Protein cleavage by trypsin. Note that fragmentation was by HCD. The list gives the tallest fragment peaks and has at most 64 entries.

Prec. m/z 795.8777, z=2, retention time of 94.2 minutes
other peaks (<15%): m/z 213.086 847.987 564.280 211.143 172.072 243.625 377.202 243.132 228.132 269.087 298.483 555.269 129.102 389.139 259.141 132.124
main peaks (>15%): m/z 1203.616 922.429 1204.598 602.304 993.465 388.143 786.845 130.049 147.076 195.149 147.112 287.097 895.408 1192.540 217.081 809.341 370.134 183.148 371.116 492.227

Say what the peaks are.
129.102 [y1-H2O+] | 147.112 [y1+] | 172.072 [b2+] | 183.148 [internal PL-CO] | 211.143 [internal PL] | 217.081 [internal DT] | 243.132 [internal LE] | 269.087 [b3-H2O+] | 287.097 [b3+] | 370.134 [b4-H2O+] | 371.116 [b4-NH3+] | 377.202 [y3+] | 388.143 [b4+] | 492.227 [y4+] | 602.304 [y11++] | 809.341 [y7+] | 922.429 [y8+] | 993.465 [y9+] | 1203.616 [y11+]

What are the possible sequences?
GNDTPLALESTN(+0.98)TEK - 99%

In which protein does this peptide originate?
E3 ubiquitin-protein ligase HUWE1 (HUWE1, Q7Z6Z7), residues 1719 to 1733.